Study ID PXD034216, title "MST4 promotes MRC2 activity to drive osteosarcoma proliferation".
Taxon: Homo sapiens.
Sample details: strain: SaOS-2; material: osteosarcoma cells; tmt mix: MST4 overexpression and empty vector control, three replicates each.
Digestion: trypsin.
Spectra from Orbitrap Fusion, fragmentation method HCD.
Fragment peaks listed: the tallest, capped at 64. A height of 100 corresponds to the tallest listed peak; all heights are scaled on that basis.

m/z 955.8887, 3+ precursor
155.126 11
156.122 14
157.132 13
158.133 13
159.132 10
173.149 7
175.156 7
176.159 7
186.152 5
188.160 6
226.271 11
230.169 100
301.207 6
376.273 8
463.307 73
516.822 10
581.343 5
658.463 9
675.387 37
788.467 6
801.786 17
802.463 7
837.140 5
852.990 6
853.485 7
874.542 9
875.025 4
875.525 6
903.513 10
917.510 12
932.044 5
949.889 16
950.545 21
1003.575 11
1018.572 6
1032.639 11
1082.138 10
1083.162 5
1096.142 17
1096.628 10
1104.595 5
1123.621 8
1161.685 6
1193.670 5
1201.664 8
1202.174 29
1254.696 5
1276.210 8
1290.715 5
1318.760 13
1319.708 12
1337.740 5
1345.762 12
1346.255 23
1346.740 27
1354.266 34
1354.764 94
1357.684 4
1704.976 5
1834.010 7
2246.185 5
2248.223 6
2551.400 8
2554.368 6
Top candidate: [+229.1629]-AK[+229.1629]SEENTK[+229.1629]EEK[+229.1629]PDSK[+229.1629], secure, 99%
PTMs: a TMT 6/10/11-plex tag on the N-terminus, a TMT 6/10/11-plex tag on K2, a TMT 6/10/11-plex tag on K8, a TMT 6/10/11-plex tag on K11 and a TMT 6/10/11-plex tag on K15
Calculated mass: 2864.6469 Da
Mass error: -0.9 ppm
Bonds covered: 11 of 14
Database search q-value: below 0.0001
Observed mass: 2864.644 Da
Annotated peaks: 376.273: y1+; 463.307: y2+; 675.387: y4+; 1032.639: y5+; 516.822: y5++; 1161.685: y6+; 581.343: y6++; 1290.715: y7+; 875.025: y9++; 932.044: y10++; 1104.595: y13++; 301.207: b1+; 658.463: b2+; 874.542: b4+; 1003.575: b5+; 788.467: b8++; 1704.976: b9+; 852.990: b9++; 1834.010: b10+; 917.510: b10++; 1096.142: b11++; 1202.174: b13++; 1201.664: b7-NH3+; 1193.670: b13-NH3++; 949.889: prec-H2O+++; 230.169: tag ion; 853.485: b9++ isotope; 875.525: y9++ isotope